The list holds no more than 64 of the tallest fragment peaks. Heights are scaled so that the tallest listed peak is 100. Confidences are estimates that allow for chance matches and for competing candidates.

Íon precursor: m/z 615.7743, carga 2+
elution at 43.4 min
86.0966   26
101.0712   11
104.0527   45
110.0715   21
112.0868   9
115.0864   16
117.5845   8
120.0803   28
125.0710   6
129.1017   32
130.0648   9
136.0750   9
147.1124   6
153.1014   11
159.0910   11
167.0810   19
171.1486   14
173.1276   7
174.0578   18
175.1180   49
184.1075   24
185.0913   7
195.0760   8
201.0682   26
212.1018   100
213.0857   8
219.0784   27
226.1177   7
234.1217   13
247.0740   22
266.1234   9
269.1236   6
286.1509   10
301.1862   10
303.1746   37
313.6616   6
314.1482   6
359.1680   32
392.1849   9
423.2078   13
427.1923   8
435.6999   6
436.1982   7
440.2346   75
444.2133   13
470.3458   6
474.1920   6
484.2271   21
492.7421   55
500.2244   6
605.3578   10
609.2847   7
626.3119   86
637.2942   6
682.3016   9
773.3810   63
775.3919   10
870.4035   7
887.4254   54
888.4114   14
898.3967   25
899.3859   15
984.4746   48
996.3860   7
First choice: MDPNFWHQR
Confidence: near certain
Modifications: none
Calculated monoisotopic mass: 1229.5400 Da
Precursor error: -4.8 ppm
Matched intensity: 70%
Cleavages seen: 7 of 8
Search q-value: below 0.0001
From protein: Thiopurine S-methyltransferase (tpm, A0A0K2GB89)
Location: 1-9
Protein's organism: Nitrospira moscoviensis
Neutral mass: 1229.534 Da
Peak annotations: 101.0712 imm Q; 104.0527 imm M; 110.0715 imm H; 112.0868 imm R-NH3; 120.0803 imm F; 159.0910 imm W; 175.1180 y1; 184.1075 int PN-CO; 185.0913 int DP-CO; 212.1018 int PN; 213.0857 int DP; 219.0784 a2; 247.0740 b2; 266.1234 int HQ; 286.1509 y2-NH3; 303.1746 y2; 313.6616 y4++; 359.1680 int PNF; 423.2078 y3-NH3; 435.6999 y6-NH3++; 440.2346 y3; 444.2133 y6++; 484.2271 y7-NH3++; 492.7421 y7++; 609.2847 y4-NH3; 626.3119 y4; 773.3810 y5; 870.4035 y6-NH3; 887.4254 y6; 984.4746 y7

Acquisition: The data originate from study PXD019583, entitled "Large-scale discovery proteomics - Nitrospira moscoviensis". Sampled organism(s): Nitrospira moscoviensis. Conditions of this sample: run type: fraction series; strain: M-1; genome: NZ_CP011801.1; material: cells; medium: NOB mineral salts medium with nitrite; setting: membrane bioreactor, steady state; extract: soluble protein fraction, high pH reversed-phase fractionated; fraction: high pH fraction 6. Cleaved with trypsin. Mass spectrometer: Q Exactive.